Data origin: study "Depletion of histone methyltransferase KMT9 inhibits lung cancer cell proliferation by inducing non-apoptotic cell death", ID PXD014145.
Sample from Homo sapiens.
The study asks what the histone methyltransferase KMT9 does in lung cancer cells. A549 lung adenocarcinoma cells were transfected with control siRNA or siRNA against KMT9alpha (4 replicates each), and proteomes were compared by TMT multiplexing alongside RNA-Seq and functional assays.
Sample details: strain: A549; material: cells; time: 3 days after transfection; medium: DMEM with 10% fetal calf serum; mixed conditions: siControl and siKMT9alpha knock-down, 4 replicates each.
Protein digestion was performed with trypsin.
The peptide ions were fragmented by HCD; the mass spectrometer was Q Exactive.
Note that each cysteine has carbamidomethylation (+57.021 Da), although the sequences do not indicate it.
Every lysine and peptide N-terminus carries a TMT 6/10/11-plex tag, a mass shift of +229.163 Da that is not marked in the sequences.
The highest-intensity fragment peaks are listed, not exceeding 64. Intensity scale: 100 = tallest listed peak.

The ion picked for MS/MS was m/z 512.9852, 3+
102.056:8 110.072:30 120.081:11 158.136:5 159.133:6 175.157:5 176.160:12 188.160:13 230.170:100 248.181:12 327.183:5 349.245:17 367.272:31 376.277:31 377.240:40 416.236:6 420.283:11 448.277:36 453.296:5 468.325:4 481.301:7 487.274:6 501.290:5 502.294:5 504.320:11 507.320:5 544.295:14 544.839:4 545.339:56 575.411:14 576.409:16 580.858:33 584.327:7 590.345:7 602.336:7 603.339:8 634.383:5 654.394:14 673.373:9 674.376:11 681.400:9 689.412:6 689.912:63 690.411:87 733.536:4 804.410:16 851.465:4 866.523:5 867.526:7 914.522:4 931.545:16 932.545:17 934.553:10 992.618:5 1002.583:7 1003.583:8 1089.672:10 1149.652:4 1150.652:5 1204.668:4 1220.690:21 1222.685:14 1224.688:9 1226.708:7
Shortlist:
1) FAPSGDKK 0.99
PTMs: only the fixed ones
Matched intensity: 36%
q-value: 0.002
Stretches of unproven order: G5-D6
Explained peaks: y_1 +K = 376.277, y_2 +K = 733.536, y_2²⁺ = 367.272, y_4²⁺ +GD = 453.296, y_5 +S = 992.618, y_6 +P = 1089.672, y_7²⁺ +A = 580.858, b_1 +F = 377.240, b_2 +A = 448.277, b_6 = 804.410, a_1 = 349.245, a_2 = 420.283, imm. F = 120.081, whole tag = 230.170